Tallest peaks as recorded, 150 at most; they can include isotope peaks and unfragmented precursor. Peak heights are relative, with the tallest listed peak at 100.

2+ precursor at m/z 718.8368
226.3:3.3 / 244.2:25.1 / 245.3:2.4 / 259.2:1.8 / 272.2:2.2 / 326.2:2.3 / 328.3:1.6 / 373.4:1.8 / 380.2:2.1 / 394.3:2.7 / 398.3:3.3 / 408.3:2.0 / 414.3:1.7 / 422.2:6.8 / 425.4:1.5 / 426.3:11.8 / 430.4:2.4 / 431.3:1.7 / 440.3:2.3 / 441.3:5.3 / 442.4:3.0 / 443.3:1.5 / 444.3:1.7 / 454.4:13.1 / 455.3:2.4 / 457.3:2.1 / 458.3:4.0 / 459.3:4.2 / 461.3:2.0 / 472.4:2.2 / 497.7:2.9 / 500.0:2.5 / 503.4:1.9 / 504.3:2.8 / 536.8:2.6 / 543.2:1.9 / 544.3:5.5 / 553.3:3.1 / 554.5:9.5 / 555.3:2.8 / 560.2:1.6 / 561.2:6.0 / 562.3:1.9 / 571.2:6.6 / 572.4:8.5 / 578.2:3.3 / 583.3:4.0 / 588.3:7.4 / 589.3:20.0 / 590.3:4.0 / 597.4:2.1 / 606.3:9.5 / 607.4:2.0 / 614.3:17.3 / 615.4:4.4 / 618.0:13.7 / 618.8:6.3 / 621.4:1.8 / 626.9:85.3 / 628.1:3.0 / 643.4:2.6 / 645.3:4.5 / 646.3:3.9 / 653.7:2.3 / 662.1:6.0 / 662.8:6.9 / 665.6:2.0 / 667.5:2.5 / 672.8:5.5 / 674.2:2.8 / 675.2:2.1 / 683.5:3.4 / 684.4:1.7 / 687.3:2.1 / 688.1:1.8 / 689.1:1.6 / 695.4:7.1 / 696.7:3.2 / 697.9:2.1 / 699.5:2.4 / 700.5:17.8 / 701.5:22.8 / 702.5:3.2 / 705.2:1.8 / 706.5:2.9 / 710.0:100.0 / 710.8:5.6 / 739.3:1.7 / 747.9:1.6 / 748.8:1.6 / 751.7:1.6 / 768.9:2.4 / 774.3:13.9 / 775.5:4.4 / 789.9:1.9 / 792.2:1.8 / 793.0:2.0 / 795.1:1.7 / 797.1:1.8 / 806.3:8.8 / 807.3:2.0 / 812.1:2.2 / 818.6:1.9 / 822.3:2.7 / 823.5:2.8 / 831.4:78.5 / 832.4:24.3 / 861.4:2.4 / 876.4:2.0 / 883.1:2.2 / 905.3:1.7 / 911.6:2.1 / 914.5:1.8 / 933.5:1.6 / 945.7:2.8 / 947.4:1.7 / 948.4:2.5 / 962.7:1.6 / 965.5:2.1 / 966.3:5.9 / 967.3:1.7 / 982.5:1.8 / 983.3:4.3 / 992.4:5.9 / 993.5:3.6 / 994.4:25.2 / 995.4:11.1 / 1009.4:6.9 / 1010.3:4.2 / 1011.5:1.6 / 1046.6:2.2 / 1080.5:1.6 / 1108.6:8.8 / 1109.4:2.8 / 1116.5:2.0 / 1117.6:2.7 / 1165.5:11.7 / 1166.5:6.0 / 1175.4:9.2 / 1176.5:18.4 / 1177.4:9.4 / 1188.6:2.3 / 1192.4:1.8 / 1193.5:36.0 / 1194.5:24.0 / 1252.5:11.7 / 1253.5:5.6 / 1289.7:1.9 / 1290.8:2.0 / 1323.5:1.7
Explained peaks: 454.4 is y4+ | 614.3 is y5+ +C[+57.0215] | 774.3 is y6+ +C[+57.0215] | 831.4 is y7+ +G | 994.4 is y8+ +Y | 1108.6 is y9+ +N | 1165.5 is y10+ +G | 1252.5 is y11+ +S | 626.9 is y11++ | 272.2 is b3+ +LAS | 606.3 is b6+ +GNY | 983.3 is b9+ +GC[+57.0215]C[+57.0215] | 1193.5 is b11+ +PI | 618.0 is y11-H2O++ | 426.3 is b5-NH3+ | 588.3 is b6-H2O+ | 589.3 is b6-NH3+ | 645.3 is b7-H2O+ | 806.3 is b8-NH3+ | 966.3 is b9-NH3+ | 1176.5 is b11-NH3+ | 578.2 is a6+ | 244.2 is y2+ or a3+ | 710.0 is p-H2O++ | 455.3 is y4+ isotope | 590.3 is b6-NH3+ isotope | 607.4 is b6+ isotope | 615.4 is y5+ isotope | 807.3 is b8-NH3+ isotope | 832.4 is y7+ isotope | 967.3 is b9-NH3+ isotope | 995.4 is y8+ isotope | 1109.4 is y9+ isotope | 1166.5 is y10+ isotope | 1177.4 is b11-NH3+ isotope | 1194.5 is b11+ isotope | 1253.5 is y11+ isotope
Top candidate: LASGNYGC[+57.0215]C[+57.0215]PIPK [secure, 99%]
Share of listed intensity explained: 63%
Cleavages seen: 9 of 12
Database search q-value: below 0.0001

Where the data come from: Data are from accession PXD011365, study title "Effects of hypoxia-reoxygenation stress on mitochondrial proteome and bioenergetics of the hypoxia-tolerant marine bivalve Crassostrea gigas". The sample under study is from Magallana gigas. The sample: material: gill mitochondria; extract: phosphoprotein-enriched mitochondrial proteins. Peptides were produced with trypsin as the protease. MS2 resolution: low (0.5 m/z tolerance).